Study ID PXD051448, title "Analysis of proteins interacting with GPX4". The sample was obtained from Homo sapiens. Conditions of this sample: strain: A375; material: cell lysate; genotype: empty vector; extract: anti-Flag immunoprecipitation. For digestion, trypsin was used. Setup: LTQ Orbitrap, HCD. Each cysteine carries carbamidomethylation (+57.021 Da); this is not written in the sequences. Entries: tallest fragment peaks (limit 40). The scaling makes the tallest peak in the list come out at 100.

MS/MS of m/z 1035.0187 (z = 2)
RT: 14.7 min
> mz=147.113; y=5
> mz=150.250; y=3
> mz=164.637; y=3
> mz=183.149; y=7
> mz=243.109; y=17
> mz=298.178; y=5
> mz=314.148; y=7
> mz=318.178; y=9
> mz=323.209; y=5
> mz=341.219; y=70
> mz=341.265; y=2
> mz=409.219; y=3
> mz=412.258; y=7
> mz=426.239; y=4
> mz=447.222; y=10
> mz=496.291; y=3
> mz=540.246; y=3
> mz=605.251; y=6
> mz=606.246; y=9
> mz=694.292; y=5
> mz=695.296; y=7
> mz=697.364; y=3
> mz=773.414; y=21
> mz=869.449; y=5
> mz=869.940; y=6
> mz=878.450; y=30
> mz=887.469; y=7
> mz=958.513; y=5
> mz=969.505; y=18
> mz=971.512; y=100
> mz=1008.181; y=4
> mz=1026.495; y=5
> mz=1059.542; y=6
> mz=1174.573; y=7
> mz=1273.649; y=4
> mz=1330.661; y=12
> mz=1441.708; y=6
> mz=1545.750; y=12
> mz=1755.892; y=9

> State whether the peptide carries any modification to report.
Modified: yes (deamidation on Q18).

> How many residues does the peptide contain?
Residue count: 21.

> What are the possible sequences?
ANGAPISQGVDTANPTKQ[Deamidated]GNK
Probability: 90%
Could also be: ANGAPISQGVDTANPTKQGN[Deamidated]K (10%)
The site of the modification is ambiguous.

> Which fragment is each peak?
147.113 y_1 | 318.178 y_3 | 447.222 y_4 | 773.414 y_7 | 887.469 y_8 | 958.513 y_9 | 1059.542 y_10 | 1174.573 y_11 | 1273.649 y_12 | 1330.661 y_13 | 1545.750 y_15 | 1755.892 y_17 | 878.450 y_17^2 | 243.109 b_3 | 314.148 b_4 | 869.449 y_8-H2O | 1441.708 y_14-NH3 | 869.940 y_17-NH3^2 | 1026.495 precursor-NH3^2 | 298.178 int(PIS) | 426.239 int(PISQ)

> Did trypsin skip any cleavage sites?
The sequence shows 1: after K17.

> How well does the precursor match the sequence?
The deviation from the calculated m/z of 1035.0165 is +2.1 ppm.

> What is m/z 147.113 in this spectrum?
m/z 147.113, ion y_1, the last residue (K), charge 1+.